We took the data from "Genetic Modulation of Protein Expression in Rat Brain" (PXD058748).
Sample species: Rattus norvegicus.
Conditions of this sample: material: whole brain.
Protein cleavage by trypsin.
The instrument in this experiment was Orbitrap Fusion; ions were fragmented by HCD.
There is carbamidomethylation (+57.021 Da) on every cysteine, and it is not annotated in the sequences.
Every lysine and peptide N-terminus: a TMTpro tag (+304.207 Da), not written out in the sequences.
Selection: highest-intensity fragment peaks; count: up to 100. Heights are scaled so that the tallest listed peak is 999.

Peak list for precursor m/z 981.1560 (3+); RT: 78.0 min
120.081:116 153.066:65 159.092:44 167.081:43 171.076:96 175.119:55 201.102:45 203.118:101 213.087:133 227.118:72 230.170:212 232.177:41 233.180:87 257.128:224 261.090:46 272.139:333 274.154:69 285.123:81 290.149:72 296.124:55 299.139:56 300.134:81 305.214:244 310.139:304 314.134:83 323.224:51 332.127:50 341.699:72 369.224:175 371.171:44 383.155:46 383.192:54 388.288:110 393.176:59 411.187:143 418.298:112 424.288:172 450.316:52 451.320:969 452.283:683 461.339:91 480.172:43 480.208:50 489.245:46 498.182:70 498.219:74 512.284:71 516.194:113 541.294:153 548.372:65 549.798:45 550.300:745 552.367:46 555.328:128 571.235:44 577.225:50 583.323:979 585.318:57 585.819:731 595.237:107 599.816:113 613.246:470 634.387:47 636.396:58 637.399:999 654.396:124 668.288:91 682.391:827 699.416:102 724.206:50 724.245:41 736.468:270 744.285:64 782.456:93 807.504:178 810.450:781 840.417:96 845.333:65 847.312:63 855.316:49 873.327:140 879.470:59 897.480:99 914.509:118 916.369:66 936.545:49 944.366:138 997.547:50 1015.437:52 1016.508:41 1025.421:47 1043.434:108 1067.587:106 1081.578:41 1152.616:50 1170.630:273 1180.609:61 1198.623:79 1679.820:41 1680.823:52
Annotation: 451.320 is y1, 637.399 is y2, 736.468 is y3, 807.504 is y4, 936.545 is y5, 1067.587 is y6, 1679.820 is y12, 840.417 is y12++, 452.283 is b1, 583.323 is b2, 682.391 is b3, 810.450 is b4, 897.480 is b5, 879.470 is b5-H2O, 1198.623 is b8-CH4SO, 424.288 is a1, 555.328 is a2, 654.396 is a3, 782.456 is a4, 213.087 is PD internal, 261.090 is ME internal, 296.124 is PDT-H2O internal, 310.139 is PPD internal, 314.134 is PDT internal, 332.127 is MEA internal, 411.187 is PPDT internal, 498.219 is PPDTS internal, 516.194 is PDTSD internal, 613.246 is PPDTSD internal, 120.081 is F immonium, 159.092 is W immonium, 305.214 is whole tag, 1680.823 is y12 13C
Putative IDs: {"FMVQSM(ox)FAPPDTSDMEAVWK": 0.98}
Modified residues: oxidation on M6
Calculated monoisotopic mass: 2940.4357 Da
Precursor mass error: +3.6 ppm
Backbone bonds with an ion: 12 of 19
Protein's organism: Rattus norvegicus
Neutral mass: 2940.446 Da